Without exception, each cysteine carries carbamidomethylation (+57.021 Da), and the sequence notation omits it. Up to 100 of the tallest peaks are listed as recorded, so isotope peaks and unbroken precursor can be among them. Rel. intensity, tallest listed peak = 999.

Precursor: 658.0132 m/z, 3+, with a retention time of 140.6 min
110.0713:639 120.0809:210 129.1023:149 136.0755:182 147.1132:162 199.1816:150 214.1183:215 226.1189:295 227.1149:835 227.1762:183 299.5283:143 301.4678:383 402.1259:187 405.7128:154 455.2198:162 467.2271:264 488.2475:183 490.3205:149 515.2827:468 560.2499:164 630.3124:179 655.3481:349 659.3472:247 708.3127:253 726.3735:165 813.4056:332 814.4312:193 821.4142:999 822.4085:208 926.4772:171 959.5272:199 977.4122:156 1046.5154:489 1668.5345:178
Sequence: AVGHLDDLPGALSALSDLHA [0.90]
Mods: none
Monoisotopic mass: 1971.0062 Da
Precursor error: +5.9 ppm
Explained intensity: 49%
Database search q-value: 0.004
Precursor neutral mass: 1971.018 Da
Assignments: y2 +HA at 227.1149, y4 +DL at 455.2198, y6 +LS at 655.3481, y7 +A at 726.3735, y8 +S at 813.4056, y9 +L at 926.4772, b8 at 821.4142, b10++ +PG at 488.2475, b11 +A at 1046.5154, PGA internal at 226.1189, Imm-H at 110.0713

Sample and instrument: Taxon: Sus scrofa domesticus. Digestion was done with trypsin. The fragmentation method was HCD, and the measurements were made on Q Exactive HF.